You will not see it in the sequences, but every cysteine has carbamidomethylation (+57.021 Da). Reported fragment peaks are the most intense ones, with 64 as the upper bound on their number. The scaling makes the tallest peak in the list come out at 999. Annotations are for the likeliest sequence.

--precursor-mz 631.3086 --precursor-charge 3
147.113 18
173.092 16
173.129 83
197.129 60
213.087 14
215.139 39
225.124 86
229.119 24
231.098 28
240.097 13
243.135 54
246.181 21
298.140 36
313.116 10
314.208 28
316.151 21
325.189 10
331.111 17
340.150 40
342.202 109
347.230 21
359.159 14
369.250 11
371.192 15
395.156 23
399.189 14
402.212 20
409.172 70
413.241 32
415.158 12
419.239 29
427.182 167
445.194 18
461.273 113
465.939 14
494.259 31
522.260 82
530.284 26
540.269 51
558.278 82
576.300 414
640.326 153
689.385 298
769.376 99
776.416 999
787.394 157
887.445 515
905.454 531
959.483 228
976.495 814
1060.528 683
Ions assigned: 147.11 = y1, 213.09 = internal TE-H2O, 215.14 = a2, 225.12 = b2-H2O, 229.12 = internal LD, 231.10 = internal TE, 243.14 = b2, 246.18 = y2, 298.14 = internal LDS-H2O, 316.15 = internal LDS, 340.15 = b3-H2O, 347.23 = y3, 359.16 = internal QTE, 427.18 = b4-H2O, 445.19 = b4, 461.27 = y4, 530.28 = a5, 540.27 = b5-H2O, 558.28 = b5, 576.30 = y5, 689.39 = y6, 769.38 = b7-H2O, 776.42 = y7, 887.45 = y8-H2O, 905.45 = y8, 976.50 = y9
Candidate peptides:
1. ELDSLQTEAESLDNTVK, 0.99
Formula: C78H130N20O34; Monoisotopic mass: 1890.9058 Da; Precursor error: -1.0 ppm; Matched intensity: 70%; Protein: Laminin subunit beta-1 (LAMB1, P07942); Location: 1284-1300; Species: Homo sapiens; Order not fixed by the main ion series: E1-L2, D3-S4, Q6-E8

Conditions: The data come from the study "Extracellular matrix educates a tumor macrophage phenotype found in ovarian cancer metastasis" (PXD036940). organism=Homo sapiens. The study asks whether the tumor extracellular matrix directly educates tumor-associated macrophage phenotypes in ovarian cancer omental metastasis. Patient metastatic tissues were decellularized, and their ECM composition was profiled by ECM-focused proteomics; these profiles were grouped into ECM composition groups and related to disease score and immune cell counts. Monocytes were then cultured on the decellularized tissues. Sample conditions: clinical group: ovarian cancer metastasis; extract: ECM enrichment, urea solubilization, trypsin digest. Proteolytic enzyme: trypsin. MS used: Q Exactive.